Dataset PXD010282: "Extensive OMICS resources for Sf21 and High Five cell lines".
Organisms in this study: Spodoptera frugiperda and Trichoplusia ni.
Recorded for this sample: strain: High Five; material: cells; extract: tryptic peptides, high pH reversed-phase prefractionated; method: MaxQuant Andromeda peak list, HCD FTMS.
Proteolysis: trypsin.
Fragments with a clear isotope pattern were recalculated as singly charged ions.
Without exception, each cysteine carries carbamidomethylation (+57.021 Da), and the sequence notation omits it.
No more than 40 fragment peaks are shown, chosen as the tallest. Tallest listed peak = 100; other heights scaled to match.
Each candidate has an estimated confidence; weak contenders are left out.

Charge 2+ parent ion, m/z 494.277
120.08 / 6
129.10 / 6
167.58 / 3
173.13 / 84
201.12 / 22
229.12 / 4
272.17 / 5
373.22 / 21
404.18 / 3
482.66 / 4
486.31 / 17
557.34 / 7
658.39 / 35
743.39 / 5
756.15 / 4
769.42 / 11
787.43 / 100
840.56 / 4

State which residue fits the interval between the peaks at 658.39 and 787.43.
With a residue mass of 129.04, glutamate (E) matches the gap of 129.04.

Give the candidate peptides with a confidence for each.
* TVETAITPR, 99%

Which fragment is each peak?
173.13 → a2
201.12 → b2
229.12 → internal-VE
272.17 → y2
373.22 → y3
486.31 → y4
557.34 → y5
658.39 → y6
769.42 → y7-H2O
787.43 → y7